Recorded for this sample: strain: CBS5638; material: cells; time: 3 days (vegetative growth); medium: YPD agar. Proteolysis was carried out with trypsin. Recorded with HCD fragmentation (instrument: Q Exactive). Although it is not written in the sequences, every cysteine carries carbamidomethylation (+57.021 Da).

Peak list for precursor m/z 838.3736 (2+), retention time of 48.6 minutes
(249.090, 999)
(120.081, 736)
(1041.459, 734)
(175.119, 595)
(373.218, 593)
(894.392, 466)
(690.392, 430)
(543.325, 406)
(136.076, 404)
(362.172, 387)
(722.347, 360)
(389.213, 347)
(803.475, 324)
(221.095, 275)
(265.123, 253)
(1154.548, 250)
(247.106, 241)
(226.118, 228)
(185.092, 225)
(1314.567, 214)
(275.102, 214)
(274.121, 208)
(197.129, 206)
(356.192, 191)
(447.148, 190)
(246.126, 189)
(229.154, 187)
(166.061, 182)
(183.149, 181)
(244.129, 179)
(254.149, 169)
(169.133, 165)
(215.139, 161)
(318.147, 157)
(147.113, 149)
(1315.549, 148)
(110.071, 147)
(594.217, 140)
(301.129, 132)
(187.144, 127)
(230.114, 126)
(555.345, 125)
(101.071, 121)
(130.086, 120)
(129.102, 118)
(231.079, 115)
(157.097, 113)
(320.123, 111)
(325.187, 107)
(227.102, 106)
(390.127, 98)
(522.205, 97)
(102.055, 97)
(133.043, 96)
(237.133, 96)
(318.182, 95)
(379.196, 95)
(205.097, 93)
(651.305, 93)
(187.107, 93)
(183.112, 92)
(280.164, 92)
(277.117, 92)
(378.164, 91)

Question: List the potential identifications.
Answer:
1) M[Oxidation]TICIFGDAFDVDR, 0.99

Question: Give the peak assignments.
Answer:
b2: 249.090
Imm-F: 120.081
y9: 1041.459
y1: 175.119
y8: 894.392
b3: 362.172
y6: 722.347
y3: 389.213
a2: 221.095
y10: 1154.548
b2-CH4SO: 185.092
y11: 1314.567
b2-H2O: 231.079
internal FGD: 320.123
b4: 522.205
Imm-C(cam): 133.043
internal IFG: 318.182
y5: 651.305

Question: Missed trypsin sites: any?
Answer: The peptide contains none.

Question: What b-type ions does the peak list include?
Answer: b2, b3 and b4.

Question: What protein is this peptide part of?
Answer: Ribosomal protein (DASC09_042810, A0AAV5QQF4, Saccharomycopsis crataegensis), residues 63 to 76.